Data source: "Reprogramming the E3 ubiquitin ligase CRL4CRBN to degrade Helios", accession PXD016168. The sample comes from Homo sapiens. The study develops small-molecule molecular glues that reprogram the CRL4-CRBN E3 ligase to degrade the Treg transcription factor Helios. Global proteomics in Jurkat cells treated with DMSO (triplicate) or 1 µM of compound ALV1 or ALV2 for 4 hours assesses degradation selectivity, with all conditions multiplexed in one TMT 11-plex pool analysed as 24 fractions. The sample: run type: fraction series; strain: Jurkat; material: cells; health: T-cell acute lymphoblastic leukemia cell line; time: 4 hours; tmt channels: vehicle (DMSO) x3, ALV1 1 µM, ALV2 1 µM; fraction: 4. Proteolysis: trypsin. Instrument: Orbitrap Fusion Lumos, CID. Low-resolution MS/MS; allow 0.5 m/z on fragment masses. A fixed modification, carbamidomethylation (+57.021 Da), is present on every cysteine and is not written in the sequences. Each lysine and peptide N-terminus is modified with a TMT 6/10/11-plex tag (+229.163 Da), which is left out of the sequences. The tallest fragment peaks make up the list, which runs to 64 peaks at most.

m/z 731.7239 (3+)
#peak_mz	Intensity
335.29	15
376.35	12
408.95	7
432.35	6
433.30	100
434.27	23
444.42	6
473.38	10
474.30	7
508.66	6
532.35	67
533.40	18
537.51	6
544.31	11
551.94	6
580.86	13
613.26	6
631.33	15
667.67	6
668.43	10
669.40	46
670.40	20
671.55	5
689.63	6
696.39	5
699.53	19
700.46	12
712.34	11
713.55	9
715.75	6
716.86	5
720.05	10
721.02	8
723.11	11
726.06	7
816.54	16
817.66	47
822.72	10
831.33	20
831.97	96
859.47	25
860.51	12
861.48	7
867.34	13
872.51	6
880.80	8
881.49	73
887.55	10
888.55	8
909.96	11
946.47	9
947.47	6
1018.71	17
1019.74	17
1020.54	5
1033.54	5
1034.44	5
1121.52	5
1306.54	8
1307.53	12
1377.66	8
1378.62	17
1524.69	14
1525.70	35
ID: SGVASVESSSGEAFHVGK
Match probability: 99%
Precursor mass error: +0.9 ppm
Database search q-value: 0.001
Source protein: Alpha-2-HS-glycoprotein (AHSG, P12763)
Protein positions: 316-333
Protein's organism: Bos taurus
Precursor neutral mass: 2192.150 Da
Specificity: one end was not made by the enzyme
Order not shown by the fragments: S1-V3, V6-E7, G11-E12
Ion assignments:
ion	m/z
y1	376.35
y2	433.30
y3	532.35
y4	669.40
y4++	335.29
y5	816.54
y5++	408.95
y6	887.55
y6++	444.42
y8++	537.51
y9++	580.86
b3	473.38
b4	544.31
b5	631.33
b7	859.47
b8	946.47
b9	1033.54
b12	1306.54
b13	1377.66
b13++	689.63
b14	1524.69
b15++	831.33
b16++	880.80
b5-H2O	613.26
b6-H2O	712.34
b10-H2O++	551.94
precursor-H2O+++	726.06
y2 isotope	434.27
y3 isotope	533.40
y4 isotope	670.40
b7 isotope	860.51
b8 isotope	947.47